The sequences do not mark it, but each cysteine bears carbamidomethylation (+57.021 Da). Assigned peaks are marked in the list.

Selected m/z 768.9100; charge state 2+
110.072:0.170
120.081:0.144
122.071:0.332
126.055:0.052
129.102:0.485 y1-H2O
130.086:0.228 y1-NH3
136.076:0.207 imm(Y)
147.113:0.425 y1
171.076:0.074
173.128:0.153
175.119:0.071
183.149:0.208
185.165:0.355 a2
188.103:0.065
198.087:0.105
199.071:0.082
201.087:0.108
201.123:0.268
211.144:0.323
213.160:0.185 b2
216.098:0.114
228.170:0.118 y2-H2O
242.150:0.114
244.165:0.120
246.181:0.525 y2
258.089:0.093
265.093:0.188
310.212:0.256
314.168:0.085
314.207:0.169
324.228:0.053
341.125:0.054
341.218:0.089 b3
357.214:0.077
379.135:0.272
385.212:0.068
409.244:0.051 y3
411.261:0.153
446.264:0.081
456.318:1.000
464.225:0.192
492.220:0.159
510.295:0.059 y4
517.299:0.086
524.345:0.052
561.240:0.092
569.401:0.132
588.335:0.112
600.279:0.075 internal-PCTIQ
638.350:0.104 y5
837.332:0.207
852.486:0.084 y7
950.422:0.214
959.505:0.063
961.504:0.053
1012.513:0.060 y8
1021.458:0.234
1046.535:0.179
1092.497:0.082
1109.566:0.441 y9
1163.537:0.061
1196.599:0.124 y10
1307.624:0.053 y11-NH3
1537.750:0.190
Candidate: VLQSPCTIQTYVK
ID confidence: secure, 99%
Lower-ranked matches: none close
Mods: only the fixed ones
Intensity explained: 34%
Precursor neutral mass: 1535.805 Da
Peptide ends: one end was not made by the enzyme

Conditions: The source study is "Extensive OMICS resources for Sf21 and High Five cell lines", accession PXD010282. The study covers Spodoptera frugiperda and Trichoplusia ni. Conditions of this sample: strain: Sf21; material: cells; extract: tryptic peptides, high pH reversed-phase prefractionated; method: MaxQuant Andromeda peak list, HCD FTMS. Proteins were digested with trypsin. These are deconvoluted peaks, so an ion of higher charge, the precursor included, can appear at its 1+ m/z.